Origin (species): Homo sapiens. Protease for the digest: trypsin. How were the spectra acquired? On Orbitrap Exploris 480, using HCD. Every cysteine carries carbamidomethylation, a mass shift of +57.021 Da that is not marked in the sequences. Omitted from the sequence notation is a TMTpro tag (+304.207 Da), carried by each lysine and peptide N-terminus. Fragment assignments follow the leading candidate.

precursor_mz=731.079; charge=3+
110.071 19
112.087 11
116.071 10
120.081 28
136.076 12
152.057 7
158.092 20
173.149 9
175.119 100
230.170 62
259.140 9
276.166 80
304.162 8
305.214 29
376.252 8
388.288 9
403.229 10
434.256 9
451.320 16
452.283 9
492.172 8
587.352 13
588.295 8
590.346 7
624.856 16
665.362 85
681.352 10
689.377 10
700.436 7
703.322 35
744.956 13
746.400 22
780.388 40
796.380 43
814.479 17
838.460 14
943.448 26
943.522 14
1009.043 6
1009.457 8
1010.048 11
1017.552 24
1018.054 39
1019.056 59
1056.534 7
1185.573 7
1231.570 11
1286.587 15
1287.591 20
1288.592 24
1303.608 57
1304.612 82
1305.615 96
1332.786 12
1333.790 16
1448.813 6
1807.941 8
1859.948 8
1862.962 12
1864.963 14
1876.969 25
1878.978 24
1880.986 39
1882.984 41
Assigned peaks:
175.12	y1 +R
304.16	y2 +E
403.23	y3 +V
587.35	y5 +AI
700.44	y6 +I
814.48	y7 +N
943.52	y8 +E
744.96	y10++ +LK
376.25	b1 +A
588.30	b3 +N[-17.0265]D
703.32	b4 +D
624.86	b6++ +LK
689.38	b7++ +E
746.40	b8++ +N
838.46	b10++ +IA
158.09	y1-NH3
112.09	imm. R-NH3
305.21	intact tag
Possible peptides: {"AN[-17.0265]DDLKENIAIVER": 0.75, "anything else": 0.25}
Measured neutral mass: 2190.215 Da